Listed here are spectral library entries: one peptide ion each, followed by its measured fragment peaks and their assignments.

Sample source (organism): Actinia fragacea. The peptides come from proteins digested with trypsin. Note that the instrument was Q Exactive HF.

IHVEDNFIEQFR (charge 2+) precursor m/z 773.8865
110.071;23.1 immonium H
120.081;20.4 immonium F
125.777;5.0
129.102;8.5
136.075;13.1
143.118;6.1
146.805;5.0
147.076;4.5
147.112;8.6
150.542;4.6
159.091;6.1
166.060;39.8
171.112;5.8
175.119;11.5 y1
177.102;7.6
185.091;7.1
201.123;7.7
205.097;6.6
209.139;11.0 int(HV-CO)
210.729;11.3
210.742;11.6
223.154;9.3 a2
234.124;21.9 int(NF-CO)
237.134;12.5 int(HV)
251.149;85.2 b2
262.118;13.4 int(NF)
322.153;6.4
350.217;30.1 b3
381.191;9.6
450.244;5.6 y3
479.261;6.2 b4
484.255;4.9
517.188;5.3
556.785;5.6
579.285;11.8 y4
692.368;7.1 y5
717.341;43.6 y11++
839.314;13.4
953.480;25.3 y7
955.456;8.5
974.835;5.7
975.431;14.1
1039.427;7.4
1040.432;7.8
1068.503;16.2 y8
1072.100;5.5
1074.499;5.6
1190.623;5.6
1197.429;5.1
1197.549;55.7 y9
1296.617;100.0 y10
P(correct): 0.99

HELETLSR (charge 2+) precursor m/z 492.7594
101.071;6.4
102.055;3.8 immonium E
110.071;100.0 immonium H
112.087;2.7 immonium R-NH3
115.087;9.2
120.081;3.6
129.102;17.7
130.086;3.5
133.043;5.7
136.075;20.5
138.066;6.2
147.113;9.0
158.092;3.3 y1-NH3
171.076;2.5
175.119;16.4 y1
194.092;3.1
204.080;12.3
210.547;3.2
215.048;11.7
215.139;2.8 int(TL)
216.134;2.6
221.103;6.9
223.107;4.8
232.075;19.5
234.144;16.4
239.113;25.6 a2
243.134;2.5 int(EL)
244.092;4.3
245.124;5.4 y2-NH3
249.098;13.8 b2-H2O
249.159;6.1
267.108;42.2 b2
277.154;2.7
296.106;6.4
304.129;3.6
307.143;4.8
324.101;3.1
344.180;2.9 int(LET)
349.170;10.4
362.181;8.6
368.170;9.4
375.234;3.1 y3
380.192;5.1 b3
395.138;3.3
457.206;2.5
459.219;6.1
460.200;6.0
474.747;7.8
476.282;13.4 y4
477.229;9.8
483.755;4.2 precursor-H2O++
520.239;3.1
570.261;4.2
587.314;2.7 y5-H2O
590.313;15.6
605.323;15.4 y5
638.280;4.1
669.305;3.2
700.397;3.3 y6-H2O
718.407;71.7 y6
735.329;6.7
753.376;24.6
829.440;6.8 y7-H2O
847.450;53.0 y7
P(correct): 0.98